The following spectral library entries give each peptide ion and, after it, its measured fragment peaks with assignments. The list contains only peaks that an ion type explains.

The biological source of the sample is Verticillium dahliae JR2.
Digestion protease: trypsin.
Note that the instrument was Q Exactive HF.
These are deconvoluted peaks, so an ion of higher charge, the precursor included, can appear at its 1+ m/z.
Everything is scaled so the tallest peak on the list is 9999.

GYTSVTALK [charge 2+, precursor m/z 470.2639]
72.08: 2287 imm V
74.06: 936 imm T
84.08: 1700 imm K-NH3
86.10: 6596 imm L/I
129.10: 3278 y1-H2O
130.09: 1671 y1-NH3
136.08: 8090 imm Y
147.11: 3672 y1
189.09: 425 internal TS
193.10: 9999 a2
221.09: 1902 b2
260.20: 1219 y2
331.23: 647 y3
432.28: 1549 y4
531.35: 809 y5
618.38: 1474 y6
719.43: 2729 y7
Estimated confidence: strong

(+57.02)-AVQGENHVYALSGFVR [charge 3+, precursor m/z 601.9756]
136.08: 362 imm Y
175.12: 780 y1
200.14: 9999 a2
209.14: 164 internal HV-CO
228.13: 1678 b2
237.13: 167 internal HV
252.11: 395 internal NH
351.18: 176 internal NHV
397.18: 183 b7++
438.17: 390 internal GENH
478.28: 634 y4
565.31: 2130 y5
631.84: 157 y11++
678.39: 1261 y6
749.43: 2477 y7
912.49: 8036 y8
1011.56: 2959 y9
1148.63: 992 y10
1262.67: 153 y11
1448.73: 1088 y13
1558.77: 6430 y14-H2O
1576.79: 753 y14
1675.85: 373 y15
Estimated confidence: strong